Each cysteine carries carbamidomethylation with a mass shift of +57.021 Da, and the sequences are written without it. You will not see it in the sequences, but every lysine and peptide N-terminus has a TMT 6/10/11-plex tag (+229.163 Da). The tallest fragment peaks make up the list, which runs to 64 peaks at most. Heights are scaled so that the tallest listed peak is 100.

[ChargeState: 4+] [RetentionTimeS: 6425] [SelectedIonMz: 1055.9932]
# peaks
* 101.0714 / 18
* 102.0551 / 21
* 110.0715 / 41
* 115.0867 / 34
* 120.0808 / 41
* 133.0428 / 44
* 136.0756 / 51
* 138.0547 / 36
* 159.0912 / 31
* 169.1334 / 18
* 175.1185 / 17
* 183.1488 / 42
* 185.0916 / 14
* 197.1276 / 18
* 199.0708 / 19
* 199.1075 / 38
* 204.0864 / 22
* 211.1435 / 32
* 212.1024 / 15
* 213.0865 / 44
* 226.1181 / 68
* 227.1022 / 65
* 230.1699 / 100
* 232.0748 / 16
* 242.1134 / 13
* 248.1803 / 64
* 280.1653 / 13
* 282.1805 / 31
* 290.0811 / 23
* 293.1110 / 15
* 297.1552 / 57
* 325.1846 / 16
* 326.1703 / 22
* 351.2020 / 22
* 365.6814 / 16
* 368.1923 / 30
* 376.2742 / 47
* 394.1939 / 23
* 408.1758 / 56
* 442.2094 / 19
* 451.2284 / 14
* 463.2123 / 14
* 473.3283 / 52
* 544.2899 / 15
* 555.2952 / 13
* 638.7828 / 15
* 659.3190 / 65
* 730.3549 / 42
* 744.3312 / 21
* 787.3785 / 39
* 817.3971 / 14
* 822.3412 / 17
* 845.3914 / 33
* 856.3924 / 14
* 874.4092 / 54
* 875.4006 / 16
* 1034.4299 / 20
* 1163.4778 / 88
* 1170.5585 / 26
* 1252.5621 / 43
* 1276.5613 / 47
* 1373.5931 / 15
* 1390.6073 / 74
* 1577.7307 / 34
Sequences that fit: {"EGQDAGSCEINPLACLPQAATCAPDLPVFSHGGYPEY": "90%"}
Modified residues: only the fixed ones; Theoretical neutral mass: 4219.9128 Da; Error: +7.3 ppm; Share of listed intensity explained: 54%; Bond coverage: 13 of 36; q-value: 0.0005; Residues the ladder does not order: E1-Q3, P12-A23, P24-L26, P27-S30, H31-Y34, P35-Y37
Annotated peaks:
101.07	immonium Q
102.06	immonium E
110.07	immonium H
120.08	immonium F
133.04	immonium C(cam)
136.08	immonium Y
230.17	cleaved tag
282.18	internal PLA
293.11	y2-H2O
297.16	internal PQA
325.18	internal INP
326.17	internal PDL
368.19	internal PQAA
408.18	y3
442.21	internal PLAC
544.29	b3
555.30	internal PLACL
659.32	b4
730.35	b5
787.38	b6
822.34	y7
856.39	b7-H2O
874.41	b7
1034.43	b8
1163.48	b9
1252.56	y11
1276.56	b10
1373.59	b11-NH3
1390.61	b11
1577.73	y14

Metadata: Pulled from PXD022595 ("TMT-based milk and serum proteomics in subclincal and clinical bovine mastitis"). The specimen is from Bos taurus. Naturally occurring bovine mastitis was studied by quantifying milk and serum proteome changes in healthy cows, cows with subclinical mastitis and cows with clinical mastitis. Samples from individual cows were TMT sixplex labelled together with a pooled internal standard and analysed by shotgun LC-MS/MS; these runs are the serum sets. BCA protein assay; 35 µg protein reduced (DTT), alkylated (IAA), acetone-precipitated, trypsin-digested; TMT sixplex labelling with pooled internal standard; DDA LC-MS/MS on Q Exactive. Recorded for this sample: material: serum. The enzyme used for digestion was trypsin. The spectra were recorded on Q Exactive.